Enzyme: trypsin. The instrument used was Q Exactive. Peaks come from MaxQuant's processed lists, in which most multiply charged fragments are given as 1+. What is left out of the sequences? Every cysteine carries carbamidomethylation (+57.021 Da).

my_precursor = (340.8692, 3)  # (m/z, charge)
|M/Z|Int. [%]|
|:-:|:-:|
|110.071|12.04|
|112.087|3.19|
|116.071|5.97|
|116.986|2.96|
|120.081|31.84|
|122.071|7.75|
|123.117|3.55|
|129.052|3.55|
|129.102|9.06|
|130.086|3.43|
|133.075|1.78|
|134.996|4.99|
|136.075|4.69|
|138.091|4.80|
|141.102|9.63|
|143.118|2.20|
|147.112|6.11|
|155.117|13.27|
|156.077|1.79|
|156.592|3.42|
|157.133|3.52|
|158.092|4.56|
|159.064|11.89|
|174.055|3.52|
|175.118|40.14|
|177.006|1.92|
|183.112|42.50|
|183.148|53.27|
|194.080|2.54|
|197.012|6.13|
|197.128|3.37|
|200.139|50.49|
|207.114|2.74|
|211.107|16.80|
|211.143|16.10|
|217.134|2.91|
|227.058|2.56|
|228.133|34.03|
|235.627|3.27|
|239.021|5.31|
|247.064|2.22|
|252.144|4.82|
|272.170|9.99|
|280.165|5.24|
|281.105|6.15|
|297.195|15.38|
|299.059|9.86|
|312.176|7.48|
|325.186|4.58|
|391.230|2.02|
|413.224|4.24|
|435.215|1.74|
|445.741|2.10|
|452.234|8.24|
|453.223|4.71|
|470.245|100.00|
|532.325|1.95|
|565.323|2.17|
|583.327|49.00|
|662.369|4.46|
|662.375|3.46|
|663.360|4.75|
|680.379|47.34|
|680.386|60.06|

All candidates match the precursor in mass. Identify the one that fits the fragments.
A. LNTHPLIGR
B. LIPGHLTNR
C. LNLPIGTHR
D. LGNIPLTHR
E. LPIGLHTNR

Option C, LNLPIGTHR. Matched b and y ions by option: 2 for A, 1 for B, 10 for C, 5 for D and 2 for E.

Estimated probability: 0.99
Assigned peaks:
110.071: immonium H
112.087: immonium R-NH3
156.592: y2²⁺
158.092: y1-NH3
175.118: y1
183.148: internal LP-CO
200.139: a2
207.114: y3²⁺
211.107: b2-NH3
211.143: internal LP
228.133: b2
235.627: y4²⁺
312.176: y2
325.186: internal NLP
413.224: y3
445.741: y8-NH3²⁺
452.234: y4-H2O
453.223: y4-NH3
470.245: y4
565.323: y5-H2O
583.327: y5
662.375: y6-H2O
663.360: y6-NH3
680.386: y6